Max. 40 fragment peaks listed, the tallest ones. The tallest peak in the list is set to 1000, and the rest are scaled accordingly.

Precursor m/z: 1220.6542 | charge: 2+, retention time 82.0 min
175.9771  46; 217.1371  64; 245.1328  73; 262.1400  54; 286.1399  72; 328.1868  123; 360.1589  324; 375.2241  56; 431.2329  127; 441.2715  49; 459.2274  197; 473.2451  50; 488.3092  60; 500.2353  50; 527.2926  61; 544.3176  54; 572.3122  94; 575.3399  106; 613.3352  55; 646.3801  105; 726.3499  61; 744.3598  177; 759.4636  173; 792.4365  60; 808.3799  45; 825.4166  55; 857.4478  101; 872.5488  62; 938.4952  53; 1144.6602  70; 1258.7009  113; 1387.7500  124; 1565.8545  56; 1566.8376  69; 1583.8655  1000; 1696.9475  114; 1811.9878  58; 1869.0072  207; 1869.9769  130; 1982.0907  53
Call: MLDVLGDLPVENSNAILASLIDK
Certainty: 99%
Other possibilities: none
PTMs: none
Explained intensity: 88%
What each peak is: 262.1400 y2; 375.2241 y3; 488.3092 y4; 575.3399 y5; 646.3801 y6; 759.4636 y7; 872.5488 y8; 1144.6602 y11; 1258.7009 y12; 1387.7500 y13; 1583.8655 y15; 792.4365 y15(2+); 1696.9475 y16; 1811.9878 y17; 1869.0072 y18; 1982.0907 y19; 245.1328 b2; 360.1589 b3; 459.2274 b4; 572.3122 b5; 744.3598 b7; 857.4478 b8; 1565.8545 y15-H2O; 1566.8376 y15-NH3; 726.3499 b7-H2O; 217.1371 a2; 431.2329 a4; 544.3176 a5; 286.1399 internal LGD; 328.1868 internal LDV; 441.2715 internal LDVL

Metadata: The biological source of the sample is Maribacter sp. MAR_2009_72. Conditions of this sample: strain: MAR_2009_72 (DSM 29384); material: cells; medium: HaHa_100V with 0.3 g/L casamino acids; treatment: galactose; dose: 2 g/L; time: harvest at OD600 0.25. enzyme=trypsin. Fragmentation was carried out by HCD, with Q Exactive HF as the instrument.